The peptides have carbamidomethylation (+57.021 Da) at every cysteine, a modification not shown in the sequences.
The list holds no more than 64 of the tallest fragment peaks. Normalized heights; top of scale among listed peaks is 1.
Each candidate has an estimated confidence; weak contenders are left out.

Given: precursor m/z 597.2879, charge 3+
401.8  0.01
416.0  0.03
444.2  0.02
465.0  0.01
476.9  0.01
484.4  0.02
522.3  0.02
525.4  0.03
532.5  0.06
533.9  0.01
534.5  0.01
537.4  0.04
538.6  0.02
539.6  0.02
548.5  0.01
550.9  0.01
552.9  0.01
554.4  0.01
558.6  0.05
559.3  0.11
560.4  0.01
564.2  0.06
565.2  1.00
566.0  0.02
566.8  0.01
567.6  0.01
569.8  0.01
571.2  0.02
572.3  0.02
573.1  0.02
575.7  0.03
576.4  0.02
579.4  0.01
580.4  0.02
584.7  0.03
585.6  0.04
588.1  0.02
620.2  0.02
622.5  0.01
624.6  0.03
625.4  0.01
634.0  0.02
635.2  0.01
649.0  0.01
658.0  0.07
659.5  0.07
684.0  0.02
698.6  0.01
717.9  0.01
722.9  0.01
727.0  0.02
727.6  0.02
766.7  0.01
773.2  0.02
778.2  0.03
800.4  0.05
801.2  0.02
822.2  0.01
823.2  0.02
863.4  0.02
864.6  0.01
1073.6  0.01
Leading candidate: TRHQPPQGT[+79.9663]HPPQTK
Reliability: 0.75
Also possible: TRHQPPQGTHPPQT[+79.9663]K 0.15
Source protein: Uncharacterized protein (4930565B19Rik, Q3UXV9) | Species: Mus musculus
Annotation for the leading candidate:
401.8  0.01 <?>
416.0  0.03 <?>
444.2  0.02 <?>
465.0  0.01 <?>
476.9  0.01 <?>
484.4  0.02 <?>
522.3  0.02 <?>
525.4  0.03 <?>
532.5  0.06 <?>
533.9  0.01 <?>
534.5  0.01 <?>
537.4  0.04 <?>
538.6  0.02 <?>
539.6  0.02 <?>
548.5  0.01 <?>
550.9  0.01 <?>
552.9  0.01 <?>
554.4  0.01 <?>
558.6  0.05 <?>
559.3  0.11 <?>
560.4  0.01 <?>
564.2  0.06 <?>
565.2  1.00 <?>
566.0  0.02 <?>
566.8  0.01 <?>
567.6  0.01 <?>
569.8  0.01 <?>
571.2  0.02 <?>
572.3  0.02 <?>
573.1  0.02 <?>
575.7  0.03 <?>
576.4  0.02 <?>
579.4  0.01 <?>
580.4  0.02 <?>
584.7  0.03 <?>
585.6  0.04 <?>
588.1  0.02 <?>
620.2  0.02 <b5>
622.5  0.01 <?>
624.6  0.03 <?>
625.4  0.01 <?>
634.0  0.02 <?>
635.2  0.01 <?>
649.0  0.01 <?>
658.0  0.07 <?>
659.5  0.07 <?>
684.0  0.02 <?>
698.6  0.01 <?>
717.9  0.01 <?>
722.9  0.01 <?>
727.0  0.02 <?>
727.6  0.02 <?>
766.7  0.01 <?>
773.2  0.02 <?>
778.2  0.03 <?>
800.4  0.05 <?>
801.2  0.02 <?>
822.2  0.01 <?>
823.2  0.02 <?>
863.4  0.02 <?>
864.6  0.01 <?>
1073.6  0.01 <?>

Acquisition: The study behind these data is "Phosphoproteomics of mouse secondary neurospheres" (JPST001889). In terms of species, the sample is from Mus musculus. Conditions of this sample: material: secondary neurospheres (neural stem cells). Digestion was done with trypsin. Source instrument: LTQ Orbitrap. Fragments were measured at unit resolution, so match them within 0.5 m/z.